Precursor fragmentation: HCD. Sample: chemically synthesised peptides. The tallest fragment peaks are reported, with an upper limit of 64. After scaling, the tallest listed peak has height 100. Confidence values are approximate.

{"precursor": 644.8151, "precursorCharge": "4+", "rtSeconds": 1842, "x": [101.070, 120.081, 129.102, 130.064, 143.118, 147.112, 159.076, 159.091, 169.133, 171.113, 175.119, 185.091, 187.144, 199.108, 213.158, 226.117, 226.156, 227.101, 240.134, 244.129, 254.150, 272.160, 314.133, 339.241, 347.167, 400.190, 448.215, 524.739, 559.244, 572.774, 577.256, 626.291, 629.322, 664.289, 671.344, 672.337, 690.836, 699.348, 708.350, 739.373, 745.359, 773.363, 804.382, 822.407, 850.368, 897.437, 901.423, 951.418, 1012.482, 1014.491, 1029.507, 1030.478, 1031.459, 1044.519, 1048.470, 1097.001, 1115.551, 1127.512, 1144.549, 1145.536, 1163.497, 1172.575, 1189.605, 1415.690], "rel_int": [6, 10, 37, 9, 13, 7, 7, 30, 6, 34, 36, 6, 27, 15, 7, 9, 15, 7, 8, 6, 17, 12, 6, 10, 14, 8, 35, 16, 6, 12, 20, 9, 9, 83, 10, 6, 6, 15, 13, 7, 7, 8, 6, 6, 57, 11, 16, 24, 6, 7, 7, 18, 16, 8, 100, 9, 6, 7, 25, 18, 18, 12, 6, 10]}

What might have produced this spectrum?
LGTINERPEFQKDPTWSETGDR (0.99)

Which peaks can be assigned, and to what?
101.07 [imm(Q)], 120.08 [imm(F)], 143.12 [a2], 159.08 [internal GT], 159.09 [imm(W)], 171.11 [b2], 175.12 [y1], 199.11 [internal PT], 227.10 [internal PE], 244.13 [internal KD], 254.15 [b3-18], 272.16 [b3], 314.13 [internal DPT], 347.17 [y3], 448.22 [y4], 524.74 [y9^2+], 559.24 [y5-18], 577.26 [y5], 664.29 [y6], 850.37 [y7], 951.42 [y8], 1048.47 [y9], 1115.55 [b19^2+], 1163.50 [y10]

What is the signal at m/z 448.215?
m/z 448.215 is y4: the last 4 residues (TGDR), charge 1+.